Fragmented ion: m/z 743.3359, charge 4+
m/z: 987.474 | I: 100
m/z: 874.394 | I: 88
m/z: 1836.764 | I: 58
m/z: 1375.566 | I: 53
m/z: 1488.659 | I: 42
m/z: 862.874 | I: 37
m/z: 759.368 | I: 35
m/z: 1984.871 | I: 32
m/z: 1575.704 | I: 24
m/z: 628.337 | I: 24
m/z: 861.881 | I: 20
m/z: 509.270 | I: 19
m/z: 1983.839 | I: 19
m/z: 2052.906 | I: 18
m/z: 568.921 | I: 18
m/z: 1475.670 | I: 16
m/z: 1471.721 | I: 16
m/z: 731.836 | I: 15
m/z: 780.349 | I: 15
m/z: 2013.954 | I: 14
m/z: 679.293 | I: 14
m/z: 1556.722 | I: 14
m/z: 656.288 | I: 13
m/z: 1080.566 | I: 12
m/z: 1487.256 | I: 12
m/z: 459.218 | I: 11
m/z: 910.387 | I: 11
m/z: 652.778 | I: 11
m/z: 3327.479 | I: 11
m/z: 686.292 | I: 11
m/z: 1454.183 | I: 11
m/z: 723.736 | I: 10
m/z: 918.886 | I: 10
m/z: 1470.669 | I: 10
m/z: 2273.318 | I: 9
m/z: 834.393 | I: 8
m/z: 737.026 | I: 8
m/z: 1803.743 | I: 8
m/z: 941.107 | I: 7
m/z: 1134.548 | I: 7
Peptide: HSTGGTNKDYADGAISM(ox)NFLDSYFSQK
Certainty: very likely
Modifications: oxidation on M17 | Calculated mass: 2969.3138 Da | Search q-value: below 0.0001 | Organism: Homo sapiens | Precursor neutral mass: 2969.314 Da
Annotation: 509.270 = y4; 759.368 = y6 +SY; 874.394 = y7 +D; 987.474 = y8 +L; 1134.548 = y9 +F; 652.778 = b13++; 1375.566 = b14 +A; 1488.659 = b15 +I; 1575.704 = b16 +S; 861.881 = b17++ +M(ox); 1836.764 = b18 +N; 918.886 = b18++; 1983.839 = b19 +F; 679.293 = b14-H2O++; 1470.669 = b15-H2O; 910.387 = b18-NH3++; 459.218 = int. TNKD

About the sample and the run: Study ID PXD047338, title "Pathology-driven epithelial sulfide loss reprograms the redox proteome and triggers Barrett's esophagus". The sample comes from Homo sapiens. Proteolysis was carried out with trypsin. Recorded on timsTOF Pro 2.